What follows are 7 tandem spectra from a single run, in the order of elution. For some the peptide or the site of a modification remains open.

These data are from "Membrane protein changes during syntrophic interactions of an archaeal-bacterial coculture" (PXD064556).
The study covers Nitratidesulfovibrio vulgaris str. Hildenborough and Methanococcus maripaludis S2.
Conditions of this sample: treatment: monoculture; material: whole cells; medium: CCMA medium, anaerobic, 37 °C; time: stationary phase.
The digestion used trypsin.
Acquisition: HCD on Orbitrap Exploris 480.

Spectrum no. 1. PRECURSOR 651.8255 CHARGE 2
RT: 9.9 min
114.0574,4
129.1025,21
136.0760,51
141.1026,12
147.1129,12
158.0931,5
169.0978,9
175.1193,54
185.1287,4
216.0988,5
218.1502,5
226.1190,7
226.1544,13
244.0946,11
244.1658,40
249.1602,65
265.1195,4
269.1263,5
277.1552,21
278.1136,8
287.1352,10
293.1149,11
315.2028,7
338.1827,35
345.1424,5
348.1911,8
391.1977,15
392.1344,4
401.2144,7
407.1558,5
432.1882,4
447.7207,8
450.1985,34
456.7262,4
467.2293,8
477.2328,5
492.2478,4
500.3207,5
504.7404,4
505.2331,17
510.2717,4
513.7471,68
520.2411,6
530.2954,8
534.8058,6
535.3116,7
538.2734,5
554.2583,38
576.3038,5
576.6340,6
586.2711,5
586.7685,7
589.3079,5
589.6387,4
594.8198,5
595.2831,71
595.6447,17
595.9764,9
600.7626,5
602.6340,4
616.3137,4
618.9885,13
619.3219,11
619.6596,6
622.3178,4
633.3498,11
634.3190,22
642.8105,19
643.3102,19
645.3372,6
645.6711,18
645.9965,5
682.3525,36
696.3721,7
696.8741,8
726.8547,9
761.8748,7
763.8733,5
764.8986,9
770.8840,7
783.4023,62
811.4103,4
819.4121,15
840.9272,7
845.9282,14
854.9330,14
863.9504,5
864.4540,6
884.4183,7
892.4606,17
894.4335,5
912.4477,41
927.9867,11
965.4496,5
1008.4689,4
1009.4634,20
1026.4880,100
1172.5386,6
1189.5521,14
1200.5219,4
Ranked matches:
1. LYNETKSEYR	99%
Fragment assignments: 175.1193 (y1), 338.1827 (y2), 467.2293 (y3), 554.2583 (y4), 682.3525 (y5), 783.4023 (y6), 912.4477 (y7), 456.7262 (y7++), 1026.4880 (y8), 513.7471 (y8++), 1189.5521 (y9), 595.2831 (y9++), 277.1552 (b2), 391.1977 (b3), 520.2411 (b4), 158.0931 (y1-NH3), 450.1985 (y3-NH3), 894.4335 (y7-H2O), 447.7207 (y7-H2O++), 1008.4689 (y8-H2O), 1009.4634 (y8-NH3), 504.7404 (y8-H2O++), 505.2331 (y8-NH3++), 586.2711 (y9-H2O++), 586.7685 (y9-NH3++), 249.1602 (a2), 492.2478 (a4), 642.8105 (precursor-H2O++), 643.3102 (precursor-NH3++), 216.0988 (internal NE-CO), 244.0946 (internal NE), 265.1195 (internal EY-CO), 278.1136 (internal YN), 293.1149 (internal EY), 345.1424 (internal NET), 407.1558 (internal YNE), 136.0760 (imm. Y)

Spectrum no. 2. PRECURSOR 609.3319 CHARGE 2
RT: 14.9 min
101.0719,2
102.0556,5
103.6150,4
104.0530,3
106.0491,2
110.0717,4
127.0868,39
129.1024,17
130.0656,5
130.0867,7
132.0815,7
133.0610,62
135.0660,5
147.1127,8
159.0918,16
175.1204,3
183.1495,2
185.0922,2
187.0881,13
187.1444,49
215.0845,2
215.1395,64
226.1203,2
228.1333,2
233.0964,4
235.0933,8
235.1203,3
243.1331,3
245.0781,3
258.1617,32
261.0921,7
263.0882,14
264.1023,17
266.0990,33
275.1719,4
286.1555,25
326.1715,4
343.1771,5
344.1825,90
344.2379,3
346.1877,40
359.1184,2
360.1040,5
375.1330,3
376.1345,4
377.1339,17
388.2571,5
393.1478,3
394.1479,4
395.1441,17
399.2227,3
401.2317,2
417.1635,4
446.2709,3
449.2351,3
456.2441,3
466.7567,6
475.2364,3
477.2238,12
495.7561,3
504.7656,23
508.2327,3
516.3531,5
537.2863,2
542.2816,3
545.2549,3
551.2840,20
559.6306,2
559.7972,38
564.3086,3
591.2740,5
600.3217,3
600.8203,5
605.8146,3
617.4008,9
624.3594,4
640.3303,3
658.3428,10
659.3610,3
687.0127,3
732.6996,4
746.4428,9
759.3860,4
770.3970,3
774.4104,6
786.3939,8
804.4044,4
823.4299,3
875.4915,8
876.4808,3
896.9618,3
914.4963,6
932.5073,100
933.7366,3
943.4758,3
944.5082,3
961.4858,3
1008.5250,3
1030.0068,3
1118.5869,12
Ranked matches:
1. VWGEETKLQK	99%
Fragment assignments: 147.1127 (y1), 275.1719 (y2), 388.2571 (y3), 516.3531 (y4), 617.4008 (y5), 746.4428 (y6), 875.4915 (y7), 932.5073 (y8), 466.7567 (y8++), 1118.5869 (y9), 559.7972 (y9++), 286.1555 (b2), 343.1771 (b3), 129.1024 (y1-H2O), 130.0867 (y1-NH3), 914.4963 (y8-H2O), 551.2840 (y9-NH3++), 258.1617 (a2), 600.3217 (precursor-H2O++), 600.8203 (precursor-NH3++), 417.1635 (internal GEET), 101.0719 (imm. Q), 102.0556 (imm. E), 159.0918 (imm. W)

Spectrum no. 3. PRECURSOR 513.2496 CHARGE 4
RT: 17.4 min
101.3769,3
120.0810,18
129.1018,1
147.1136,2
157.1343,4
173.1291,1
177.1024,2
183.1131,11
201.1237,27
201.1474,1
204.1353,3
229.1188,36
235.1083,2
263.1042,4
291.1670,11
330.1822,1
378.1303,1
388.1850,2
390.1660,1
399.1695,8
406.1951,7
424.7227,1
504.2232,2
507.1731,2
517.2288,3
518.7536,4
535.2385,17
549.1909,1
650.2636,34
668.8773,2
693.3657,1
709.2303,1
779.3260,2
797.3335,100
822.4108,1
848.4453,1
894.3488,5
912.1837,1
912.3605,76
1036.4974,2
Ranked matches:
1. AASNQSEVNIGMVGHVDHGK	60%
Fragment assignments: 147.1136 (y1), 204.1353 (y2), 848.4453 (y8), 424.7227 (y8++), 1036.4974 (y10), 518.7536 (y10++), 129.1018 (y1-H2O)
Probable second peptide in the scan: LDFDEDSGK, 2+, precursor 513.23. Ions: 229.1188 (b2), 291.1670 (y3), 406.1951 (y4), 535.2385 (y5), 650.2636 (y6), 797.3335 (y7), 912.3605 (y8)

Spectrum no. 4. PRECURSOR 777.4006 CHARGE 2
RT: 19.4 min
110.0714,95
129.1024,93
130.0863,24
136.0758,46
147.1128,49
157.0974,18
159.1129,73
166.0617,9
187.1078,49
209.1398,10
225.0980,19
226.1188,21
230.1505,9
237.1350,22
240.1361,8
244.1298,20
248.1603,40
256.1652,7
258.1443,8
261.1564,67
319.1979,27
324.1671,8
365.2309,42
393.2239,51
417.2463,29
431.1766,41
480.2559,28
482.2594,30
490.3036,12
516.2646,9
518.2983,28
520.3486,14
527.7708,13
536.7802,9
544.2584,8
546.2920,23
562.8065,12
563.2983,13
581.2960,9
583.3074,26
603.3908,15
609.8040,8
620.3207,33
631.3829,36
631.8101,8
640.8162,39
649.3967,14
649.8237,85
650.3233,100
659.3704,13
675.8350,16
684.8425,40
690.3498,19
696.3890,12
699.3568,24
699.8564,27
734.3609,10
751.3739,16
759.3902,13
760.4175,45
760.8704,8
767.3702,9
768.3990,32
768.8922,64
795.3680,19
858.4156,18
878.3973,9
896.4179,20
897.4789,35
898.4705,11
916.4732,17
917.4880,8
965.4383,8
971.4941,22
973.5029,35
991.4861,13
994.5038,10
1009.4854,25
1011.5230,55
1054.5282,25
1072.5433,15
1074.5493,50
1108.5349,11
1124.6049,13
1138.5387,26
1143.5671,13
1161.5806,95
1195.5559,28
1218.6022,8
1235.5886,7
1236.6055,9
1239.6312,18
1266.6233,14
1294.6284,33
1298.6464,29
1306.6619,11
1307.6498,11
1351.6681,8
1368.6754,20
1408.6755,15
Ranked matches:
1. GVVHSTGGYLTYATK	99%
Fragment assignments: 147.1128 (y1), 248.1603 (y2), 319.1979 (y3), 482.2594 (y4), 583.3074 (y5), 696.3890 (y6), 916.4732 (y8), 973.5029 (y9), 1074.5493 (y10), 1161.5806 (y11), 1298.6464 (y12), 649.8237 (y12++), 699.3568 (y13++), 157.0974 (b2), 256.1652 (b3), 393.2239 (b4), 480.2559 (b5), 581.2960 (b6), 858.4156 (b9), 971.4941 (b10), 1072.5433 (b11), 536.7802 (b11++), 130.0863 (y1-NH3), 230.1505 (y2-H2O), 898.4705 (y8-H2O), 1143.5671 (y11-H2O), 640.8162 (y12-H2O++), 690.3498 (y13-H2O++), 563.2983 (b6-H2O), 620.3207 (b7-H2O), 1054.5282 (b11-H2O), 527.7708 (b11-H2O++), 129.1024 (a2), 365.2309 (a4), 768.3990 (precursor-H2O++), 768.8922 (precursor-NH3++), 209.1398 (internal VH-CO), 225.0980 (internal HS), 237.1350 (internal VH), 324.1671 (internal VHS), 110.0714 (imm. H), 136.0758 (imm. Y), 650.3233 (y12++ isotope), 699.8564 (y13++ isotope)

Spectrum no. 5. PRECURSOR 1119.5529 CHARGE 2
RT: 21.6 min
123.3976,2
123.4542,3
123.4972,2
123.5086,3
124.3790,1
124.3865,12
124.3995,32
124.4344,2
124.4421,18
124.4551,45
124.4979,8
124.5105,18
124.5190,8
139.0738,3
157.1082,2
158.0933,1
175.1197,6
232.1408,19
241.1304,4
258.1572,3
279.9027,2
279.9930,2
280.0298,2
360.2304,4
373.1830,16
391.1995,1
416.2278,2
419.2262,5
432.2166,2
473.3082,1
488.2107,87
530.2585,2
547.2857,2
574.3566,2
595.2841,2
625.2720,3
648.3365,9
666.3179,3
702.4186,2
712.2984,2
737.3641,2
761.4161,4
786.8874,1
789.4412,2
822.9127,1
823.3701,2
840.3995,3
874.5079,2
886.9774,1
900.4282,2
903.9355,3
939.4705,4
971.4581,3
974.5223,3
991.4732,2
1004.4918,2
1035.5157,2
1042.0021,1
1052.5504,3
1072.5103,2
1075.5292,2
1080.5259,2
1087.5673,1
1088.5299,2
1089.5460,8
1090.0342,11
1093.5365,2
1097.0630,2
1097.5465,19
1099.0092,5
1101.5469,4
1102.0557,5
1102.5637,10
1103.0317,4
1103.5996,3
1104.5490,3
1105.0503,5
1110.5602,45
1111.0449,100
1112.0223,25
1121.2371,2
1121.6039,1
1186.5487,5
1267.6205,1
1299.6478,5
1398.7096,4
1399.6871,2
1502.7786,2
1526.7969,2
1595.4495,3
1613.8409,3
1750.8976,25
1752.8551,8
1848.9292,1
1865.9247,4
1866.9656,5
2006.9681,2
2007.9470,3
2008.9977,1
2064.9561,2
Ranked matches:
1. TRDDHSKVISQAYAAYAEGR	99%
Fragment assignments: 175.1197 (y1), 232.1408 (y2), 432.2166 (y4), 595.2841 (y5), 666.3179 (y6), 737.3641 (y7), 900.4282 (y8), 971.4581 (y9), 1186.5487 (y11), 1299.6478 (y12), 1398.7096 (y13), 1526.7969 (y14), 1613.8409 (y15), 1750.8976 (y16), 1865.9247 (y17), 258.1572 (b2), 373.1830 (b3), 488.2107 (b4), 625.2720 (b5), 712.2984 (b6), 840.3995 (b7), 939.4705 (b8), 1052.5504 (b9), 1267.6205 (b11), 786.8874 (b14++), 903.9355 (b16++), 2006.9681 (b18), 157.1082 (y1-H2O), 158.0933 (y1-NH3), 241.1304 (b2-NH3), 823.3701 (b7-NH3), 1035.5157 (b9-NH3), 1110.5602 (precursor-H2O++), 1111.0449 (precursor-NH3++)

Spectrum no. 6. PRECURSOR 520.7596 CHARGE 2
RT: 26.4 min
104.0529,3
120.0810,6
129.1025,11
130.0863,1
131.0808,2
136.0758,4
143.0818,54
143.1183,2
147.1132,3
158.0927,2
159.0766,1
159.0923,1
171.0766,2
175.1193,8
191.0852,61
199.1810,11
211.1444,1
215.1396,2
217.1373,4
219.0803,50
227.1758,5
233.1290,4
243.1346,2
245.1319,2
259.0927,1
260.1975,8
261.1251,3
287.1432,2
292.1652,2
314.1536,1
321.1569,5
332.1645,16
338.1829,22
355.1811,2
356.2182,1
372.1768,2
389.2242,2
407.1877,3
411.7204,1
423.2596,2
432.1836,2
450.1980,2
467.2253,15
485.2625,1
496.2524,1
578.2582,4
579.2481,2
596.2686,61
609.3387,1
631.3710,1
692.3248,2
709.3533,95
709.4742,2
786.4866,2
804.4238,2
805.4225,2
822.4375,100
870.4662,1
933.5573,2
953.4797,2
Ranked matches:
1. SMLLEEYR	99%
Fragment assignments: 175.1193 (y1), 338.1829 (y2), 467.2253 (y3), 596.2686 (y4), 709.3533 (y5), 355.1811 (y5++), 822.4375 (y6), 411.7204 (y6++), 953.4797 (y7), 219.0803 (b2), 332.1645 (b3), 158.0927 (y1-NH3), 321.1569 (y2-NH3), 450.1980 (y3-NH3), 578.2582 (y4-H2O), 579.2481 (y4-NH3), 692.3248 (y5-NH3), 804.4238 (y6-H2O), 314.1536 (b3-H2O), 191.0852 (a2), 199.1810 (internal LL-CO), 215.1396 (internal LE-CO), 217.1373 (internal ML-CO), 227.1758 (internal LL), 243.1346 (internal LE), 245.1319 (internal ML), 259.0927 (internal EE), 356.2182 (internal LLE), 372.1768 (internal LEE), 485.2625 (internal LLEE), 104.0529 (imm. M), 136.0758 (imm. Y)

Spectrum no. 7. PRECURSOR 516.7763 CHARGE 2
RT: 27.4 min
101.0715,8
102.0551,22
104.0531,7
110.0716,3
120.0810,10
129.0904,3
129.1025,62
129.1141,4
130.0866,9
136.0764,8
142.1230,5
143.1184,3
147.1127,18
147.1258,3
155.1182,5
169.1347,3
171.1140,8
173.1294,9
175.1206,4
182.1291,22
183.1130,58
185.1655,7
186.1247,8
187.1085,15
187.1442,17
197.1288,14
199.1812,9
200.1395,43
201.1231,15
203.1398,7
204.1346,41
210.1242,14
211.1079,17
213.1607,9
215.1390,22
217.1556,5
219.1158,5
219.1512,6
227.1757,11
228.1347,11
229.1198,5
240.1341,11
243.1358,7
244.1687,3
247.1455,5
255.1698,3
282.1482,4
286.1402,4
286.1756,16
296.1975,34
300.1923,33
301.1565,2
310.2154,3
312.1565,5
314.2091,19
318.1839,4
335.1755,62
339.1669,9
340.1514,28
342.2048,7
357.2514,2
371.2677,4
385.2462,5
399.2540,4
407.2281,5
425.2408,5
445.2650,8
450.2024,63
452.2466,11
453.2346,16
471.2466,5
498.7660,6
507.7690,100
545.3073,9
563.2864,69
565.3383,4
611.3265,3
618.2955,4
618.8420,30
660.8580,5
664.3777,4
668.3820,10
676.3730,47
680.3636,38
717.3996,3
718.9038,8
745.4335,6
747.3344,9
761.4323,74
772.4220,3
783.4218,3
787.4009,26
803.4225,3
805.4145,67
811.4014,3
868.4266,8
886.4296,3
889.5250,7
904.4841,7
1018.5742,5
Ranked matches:
1. QVELLDMGK	99%
Fragment assignments: 147.1127 (y1), 204.1346 (y2), 335.1755 (y3), 450.2024 (y4), 563.2864 (y5), 282.1482 (y5++), 676.3730 (y6), 805.4145 (y7), 904.4841 (y8), 228.1347 (b2), 886.4296 (b8), 129.1025 (y1-H2O), 130.0866 (y1-NH3), 186.1247 (y2-H2O), 187.1085 (y2-NH3), 787.4009 (y7-H2O), 210.1242 (b2-H2O), 211.1079 (b2-NH3), 339.1669 (b3-H2O), 340.1514 (b3-NH3), 452.2466 (b4-H2O), 453.2346 (b4-NH3), 565.3383 (b5-H2O), 680.3636 (b6-H2O), 811.4014 (b7-H2O), 868.4266 (b8-H2O), 101.0715 (a1), 200.1395 (a2), 507.7690 (precursor-H2O++), 199.1812 (internal LL-CO), 201.1231 (internal VE-CO), 215.1390 (internal EL-CO), 227.1757 (internal LL), 229.1198 (internal VE), 243.1358 (internal EL), 342.2048 (internal VEL), 471.2466 (internal ELLD), 102.0551 (imm. E), 104.0531 (imm. M)